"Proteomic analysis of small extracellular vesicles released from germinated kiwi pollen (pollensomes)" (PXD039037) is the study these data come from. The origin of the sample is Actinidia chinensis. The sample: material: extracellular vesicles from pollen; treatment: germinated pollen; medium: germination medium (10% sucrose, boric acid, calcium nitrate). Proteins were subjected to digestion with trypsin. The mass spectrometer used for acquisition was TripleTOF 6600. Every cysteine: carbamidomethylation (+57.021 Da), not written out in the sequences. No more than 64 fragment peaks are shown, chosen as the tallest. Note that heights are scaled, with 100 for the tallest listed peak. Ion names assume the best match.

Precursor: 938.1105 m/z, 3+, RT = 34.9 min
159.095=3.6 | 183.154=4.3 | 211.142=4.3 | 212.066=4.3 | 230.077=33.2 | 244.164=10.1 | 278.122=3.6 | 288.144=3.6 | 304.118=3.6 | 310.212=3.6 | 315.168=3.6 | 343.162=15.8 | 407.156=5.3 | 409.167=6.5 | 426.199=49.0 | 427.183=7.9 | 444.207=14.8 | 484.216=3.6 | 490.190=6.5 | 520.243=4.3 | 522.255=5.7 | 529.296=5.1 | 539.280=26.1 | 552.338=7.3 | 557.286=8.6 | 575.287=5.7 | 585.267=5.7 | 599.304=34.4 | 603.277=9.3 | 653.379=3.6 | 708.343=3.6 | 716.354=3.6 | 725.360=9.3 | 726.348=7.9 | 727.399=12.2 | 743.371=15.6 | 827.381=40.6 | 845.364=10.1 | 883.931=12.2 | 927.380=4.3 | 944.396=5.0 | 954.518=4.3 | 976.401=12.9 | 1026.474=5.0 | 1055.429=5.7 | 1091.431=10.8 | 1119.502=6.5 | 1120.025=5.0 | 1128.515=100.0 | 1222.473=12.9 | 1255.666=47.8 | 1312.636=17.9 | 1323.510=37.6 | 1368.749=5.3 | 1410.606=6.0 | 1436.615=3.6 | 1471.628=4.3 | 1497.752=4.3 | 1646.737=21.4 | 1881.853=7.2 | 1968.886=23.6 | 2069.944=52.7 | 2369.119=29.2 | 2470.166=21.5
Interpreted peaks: y2 at 244.164; y5 at 599.304; y6 at 727.399; y8 at 954.518; y12 at 1312.636; y15++ at 827.381; y16++ at 883.931; y17 at 1881.853; y18 at 1968.886; y19 at 2069.944; y20++ at 1128.515; y21 at 2369.119; y22 at 2470.166; b2 at 230.077; b3 at 343.162; b4 at 444.207; b5 at 557.286; b6 at 743.371; y19-H2O++ at 1026.474; y20-H2O++ at 1119.502; b2-H2O at 212.066; b4-H2O at 426.199; b4-NH3 at 427.183; b5-H2O at 539.280; b6-H2O at 725.360; b6-NH3 at 726.348; a3 at 315.168; a5 at 529.296; internal-LP at 211.142; internal-WTSD at 490.190; imm. W at 159.095
ID: DNLTLWTSDLPEDGGEDNIKPEEPK (prob. 0.99)
Modifications: none
Chemical formula: C121H186N30O47
Monoisotopic mass: 2811.3087 Da
Precursor mass error: +0.4 ppm
Intensity explained: 68%